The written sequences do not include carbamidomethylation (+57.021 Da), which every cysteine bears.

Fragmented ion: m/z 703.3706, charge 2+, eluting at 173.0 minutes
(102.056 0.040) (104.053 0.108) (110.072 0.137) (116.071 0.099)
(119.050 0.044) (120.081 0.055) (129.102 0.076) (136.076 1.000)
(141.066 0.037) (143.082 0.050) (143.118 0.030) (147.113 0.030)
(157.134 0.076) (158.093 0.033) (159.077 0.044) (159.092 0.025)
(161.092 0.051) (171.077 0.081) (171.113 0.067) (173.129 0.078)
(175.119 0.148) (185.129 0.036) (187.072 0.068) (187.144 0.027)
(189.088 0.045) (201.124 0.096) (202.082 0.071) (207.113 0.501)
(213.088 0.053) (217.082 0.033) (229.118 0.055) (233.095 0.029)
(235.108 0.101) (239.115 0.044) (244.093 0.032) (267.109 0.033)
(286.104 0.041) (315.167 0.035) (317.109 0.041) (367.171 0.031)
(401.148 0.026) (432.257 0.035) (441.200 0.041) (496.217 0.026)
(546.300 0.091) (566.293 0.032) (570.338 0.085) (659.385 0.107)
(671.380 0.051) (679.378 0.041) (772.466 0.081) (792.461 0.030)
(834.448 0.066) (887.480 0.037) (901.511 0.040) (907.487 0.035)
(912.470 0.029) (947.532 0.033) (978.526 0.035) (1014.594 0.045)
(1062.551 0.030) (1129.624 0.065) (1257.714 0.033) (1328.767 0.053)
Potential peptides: {"ALNEADIILYDR": "probable"}
Modifications: none
Formula: C62H100N16O21
Calculated monoisotopic mass: 1404.7249 Da
Intensity explained: 31%
Protein match: Siroheme synthase (cysG, Q7WMM4)
Residues: 238-249
What each peak is:
mz,ion
102.056,imm(E)
136.076,imm(Y)
157.134,a2
158.093,y1-NH3
175.119,y1
185.129,b2
566.293,y4
679.378,y5
792.461,y6
907.487,y7
978.526,y8
Likely co-fragmented peptide: AYSTDSNMLGATHEAKDLELLNSGIR/4 at m/z 702.35, with b2 235.108, y4 432.257, y5 546.300, y6 659.385, y7 772.466, y8 901.511, y9 1014.594, y10 1129.624, y11 1257.714

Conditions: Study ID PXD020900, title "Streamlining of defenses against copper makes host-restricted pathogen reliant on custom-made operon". The sample derives from Bordetella bronchiseptica. The sample: material: cells; medium: Stainer-Scholte medium. Cleaved with trypsin. MS/MS acquired on Q Exactive.